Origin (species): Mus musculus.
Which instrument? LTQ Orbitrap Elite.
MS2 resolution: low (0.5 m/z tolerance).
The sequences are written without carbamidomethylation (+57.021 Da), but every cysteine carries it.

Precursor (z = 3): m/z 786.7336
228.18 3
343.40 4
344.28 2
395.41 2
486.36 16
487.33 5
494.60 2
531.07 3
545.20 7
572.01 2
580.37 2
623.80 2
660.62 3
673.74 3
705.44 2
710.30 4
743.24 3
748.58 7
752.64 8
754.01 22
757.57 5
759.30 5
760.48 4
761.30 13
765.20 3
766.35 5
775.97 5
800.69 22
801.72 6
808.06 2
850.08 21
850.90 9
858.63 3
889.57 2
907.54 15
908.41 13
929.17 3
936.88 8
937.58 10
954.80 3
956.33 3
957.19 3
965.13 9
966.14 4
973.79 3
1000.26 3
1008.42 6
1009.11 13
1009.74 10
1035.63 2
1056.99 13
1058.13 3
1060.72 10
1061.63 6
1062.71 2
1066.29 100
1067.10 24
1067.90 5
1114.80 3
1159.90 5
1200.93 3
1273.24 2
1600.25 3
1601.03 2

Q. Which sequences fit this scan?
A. VKDSDDVPMVLVGNKCDLPTR - 99%

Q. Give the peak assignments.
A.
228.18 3 b2
343.40 4 ?
344.28 2 ?
395.41 2 ?
486.36 16 y4
487.33 5 y4 isotope
494.60 2 ?
531.07 3 ?
545.20 7 b5
572.01 2 ?
580.37 2 y10(2+)
623.80 2 ?
660.62 3 ?
673.74 3 ?
705.44 2 ?
710.30 4 ?
743.24 3 ?
748.58 7 ?
752.64 8 ?
754.01 22 y20(3+)
757.57 5 ?
759.30 5 b7
760.48 4 ?
761.30 13 y6
765.20 3 ?
766.35 5 ?
775.97 5 ?
800.69 22 y14(2+)
801.72 6 ?
808.06 2 ?
850.08 21 y15(2+)
850.90 9 ?
858.63 3 ?
889.57 2 ?
907.54 15 y16(2+)
908.41 13 ?
929.17 3 ?
936.88 8 b17(2+)
937.58 10 ?
954.80 3 ?
956.33 3 ?
957.19 3 ?
965.13 9 y17(2+)
966.14 4 ?
973.79 3 ?
1000.26 3 ?
1008.42 6 y18(2+)
1009.11 13 ?
1009.74 10 ?
1035.63 2 ?
1056.99 13 y19-H2O(2+)
1058.13 3 ?
1060.72 10 ?
1061.63 6 ?
1062.71 2 ?
1066.29 100 y19(2+)
1067.10 24 ?
1067.90 5 ?
1114.80 3 ?
1159.90 5 ?
1200.93 3 ?
1273.24 2 ?
1600.25 3 ?
1601.03 2 ?

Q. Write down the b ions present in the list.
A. b2, b5, b7 and b17.